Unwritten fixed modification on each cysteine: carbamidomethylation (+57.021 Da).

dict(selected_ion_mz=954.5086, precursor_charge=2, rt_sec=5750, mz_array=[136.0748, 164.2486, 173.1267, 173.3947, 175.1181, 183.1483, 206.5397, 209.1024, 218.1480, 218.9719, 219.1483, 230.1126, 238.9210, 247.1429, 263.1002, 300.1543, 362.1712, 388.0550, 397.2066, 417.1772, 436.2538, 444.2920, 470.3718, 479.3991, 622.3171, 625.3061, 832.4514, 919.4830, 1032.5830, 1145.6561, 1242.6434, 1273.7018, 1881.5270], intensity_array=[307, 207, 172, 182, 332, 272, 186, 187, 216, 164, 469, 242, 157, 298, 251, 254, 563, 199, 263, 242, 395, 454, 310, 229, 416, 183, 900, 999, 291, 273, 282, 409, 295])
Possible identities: {"VFDATTGALLSPIGEAFAK": "99%"}
Formula: C88H138N20O27
Calculated mass: 1907.0040 Da
Error: -0.7 ppm
Matched intensity: 59%
Backbone bonds with an ion: 10 of 18
From protein: PepSY domain-containing protein (NITMOv2_1615, A0A0K2GAZ8)
Residues: 97-115
Organism: Nitrospira moscoviensis
Observed mass: 1907.003 Da
Order not shown by the fragments: V1-F2, A4-T6, G7-A8, P12-I13, G14-E15, A16-F17, A18-K19
Ion assignments:
| m/z | ion |
|---|---|
| 218.15 | y2 |
| 219.15 | a2 |
| 230.11 | internal TGA |
| 247.14 | b2 |
| 263.10 | internal FD |
| 300.15 | internal IGE |
| 362.17 | b3 |
| 397.21 | internal PIGE |
| 436.25 | y4 |
| 622.32 | y6 |
| 832.45 | y8 |
| 919.48 | y9 |
| 1032.58 | y10 |
| 1145.66 | y11 |
| 1273.70 | y13 |

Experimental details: The specimen is from Nitrospira moscoviensis. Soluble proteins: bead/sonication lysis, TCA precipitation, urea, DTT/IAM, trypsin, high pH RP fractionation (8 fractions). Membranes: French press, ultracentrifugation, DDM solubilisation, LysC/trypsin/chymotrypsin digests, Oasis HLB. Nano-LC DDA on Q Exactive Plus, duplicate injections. Experimental condition: run type: fraction series; strain: M-1; genome: NZ_CP011801.1; material: cells; medium: NOB mineral salts medium with nitrite; setting: membrane bioreactor, steady state; extract: soluble protein fraction, high pH reversed-phase fractionated; fraction: high pH fraction 7. Enzyme: trypsin.